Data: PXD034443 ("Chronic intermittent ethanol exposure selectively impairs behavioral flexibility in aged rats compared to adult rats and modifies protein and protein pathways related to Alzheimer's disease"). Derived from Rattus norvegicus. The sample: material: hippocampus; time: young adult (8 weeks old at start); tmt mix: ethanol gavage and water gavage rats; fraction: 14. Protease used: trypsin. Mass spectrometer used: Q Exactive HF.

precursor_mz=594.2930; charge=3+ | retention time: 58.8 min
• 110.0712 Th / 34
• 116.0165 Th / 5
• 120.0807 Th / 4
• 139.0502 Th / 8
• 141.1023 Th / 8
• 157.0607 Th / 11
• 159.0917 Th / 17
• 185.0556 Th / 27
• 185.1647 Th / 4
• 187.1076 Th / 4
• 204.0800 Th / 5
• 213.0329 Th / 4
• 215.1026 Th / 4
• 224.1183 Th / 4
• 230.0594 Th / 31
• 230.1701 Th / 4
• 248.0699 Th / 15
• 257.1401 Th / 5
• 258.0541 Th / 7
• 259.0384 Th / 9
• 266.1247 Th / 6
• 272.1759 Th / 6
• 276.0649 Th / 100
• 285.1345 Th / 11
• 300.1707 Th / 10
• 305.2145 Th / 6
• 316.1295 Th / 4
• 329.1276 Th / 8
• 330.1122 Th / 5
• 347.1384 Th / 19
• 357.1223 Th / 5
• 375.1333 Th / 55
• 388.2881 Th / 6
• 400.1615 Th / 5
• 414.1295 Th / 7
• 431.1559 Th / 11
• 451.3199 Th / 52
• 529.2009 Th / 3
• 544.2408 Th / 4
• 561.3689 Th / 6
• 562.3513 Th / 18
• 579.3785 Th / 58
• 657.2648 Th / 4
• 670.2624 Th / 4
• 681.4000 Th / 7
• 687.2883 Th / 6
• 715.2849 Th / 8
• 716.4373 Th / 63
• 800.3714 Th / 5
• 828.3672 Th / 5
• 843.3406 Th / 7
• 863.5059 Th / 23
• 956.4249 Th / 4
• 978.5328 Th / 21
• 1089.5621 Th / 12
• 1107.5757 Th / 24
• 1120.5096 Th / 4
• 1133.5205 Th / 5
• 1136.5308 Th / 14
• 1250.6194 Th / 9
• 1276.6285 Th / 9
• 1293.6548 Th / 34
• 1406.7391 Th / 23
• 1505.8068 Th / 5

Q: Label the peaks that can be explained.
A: imm(H) (110.0712), imm(F) (120.0807), imm(W) (159.0917), int DV-CO (187.1076), int DV (215.1026), a2 (248.0699), int FH-CO (257.1401), b2-H2O (258.0541), int HQ (266.1247), int LW-CO (272.1759), b2 (276.0649), int FH (285.1345), int LW (300.1707), tag ion (305.2145), int WE (316.1295), a3 (347.1384), b3-H2O (357.1223), b3 (375.1333), int DFH (400.1615), int WED (431.1559), y1 (451.3199), int EDFH (529.2009), int LWED (544.2408), y2-H2O (561.3689), y2-NH3 (562.3513), y2 (579.3785), b10-NH3 2+ (657.2648), y3 (716.4373), y4 (863.5059), y5 (978.5328), y6-H2O (1089.5621), y6 (1107.5757), y7-NH3 (1276.6285), y7 (1293.6548), y8 (1406.7391), y9 (1505.8068)

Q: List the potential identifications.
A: C(cam)DVLWEDFHQK(tmtpro) (prob. 99%)